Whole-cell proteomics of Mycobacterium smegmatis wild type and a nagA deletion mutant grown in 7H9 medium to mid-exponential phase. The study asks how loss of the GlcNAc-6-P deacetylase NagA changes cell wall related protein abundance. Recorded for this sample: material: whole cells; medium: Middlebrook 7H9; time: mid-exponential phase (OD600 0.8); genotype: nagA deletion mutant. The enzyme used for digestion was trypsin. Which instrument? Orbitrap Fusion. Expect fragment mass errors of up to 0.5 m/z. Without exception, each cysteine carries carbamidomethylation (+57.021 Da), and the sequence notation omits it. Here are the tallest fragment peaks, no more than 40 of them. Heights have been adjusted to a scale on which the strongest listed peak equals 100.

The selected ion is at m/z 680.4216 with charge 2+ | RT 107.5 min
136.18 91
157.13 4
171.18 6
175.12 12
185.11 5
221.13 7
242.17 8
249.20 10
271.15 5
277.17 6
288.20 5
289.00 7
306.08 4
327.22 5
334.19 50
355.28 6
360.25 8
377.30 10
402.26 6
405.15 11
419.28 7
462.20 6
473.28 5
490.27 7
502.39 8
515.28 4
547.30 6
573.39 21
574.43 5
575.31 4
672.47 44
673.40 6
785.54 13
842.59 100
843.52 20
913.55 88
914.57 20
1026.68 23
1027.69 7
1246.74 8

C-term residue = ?
R = arginine.

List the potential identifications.
  LGYLAGIVATILR | near certain

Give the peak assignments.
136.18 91 imm Y
157.13 4 y1-H2O
171.18 6 b2
175.12 12 y1
185.11 5 n/a
221.13 7 n/a
242.17 8 n/a
249.20 10 n/a
271.15 5 y2-NH3
277.17 6 n/a
288.20 5 y2
289.00 7 n/a
306.08 4 a3
327.22 5 n/a
334.19 50 b3
355.28 6 n/a
360.25 8 n/a
377.30 10 n/a
402.26 6 n/a
405.15 11 n/a
419.28 7 a4
462.20 6 n/a
473.28 5 n/a
490.27 7 a5
502.39 8 y4
515.28 4 n/a
547.30 6 a6
573.39 21 y5
574.43 5 y5 iso1
575.31 4 b6
672.47 44 y6
673.40 6 y6 iso1
785.54 13 y7
842.59 100 y8
843.52 20 y8 iso1
913.55 88 y9
914.57 20 y9 iso1
1026.68 23 y10
1027.69 7 y10 iso1
1246.74 8 y12

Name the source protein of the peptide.
Amino acid-binding ACT (MSMEI_2303, I7FJ13), residues 207 to 219.

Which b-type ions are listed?
b2, b3 and b6.

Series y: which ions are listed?
y1, y2, y4, y5, y6, y7, y8, y9, y10 and y12.

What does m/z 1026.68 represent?
The peak at m/z 1026.68 comes from y10, that is, the last 10 residues (LAGIVATILR), charge 1+.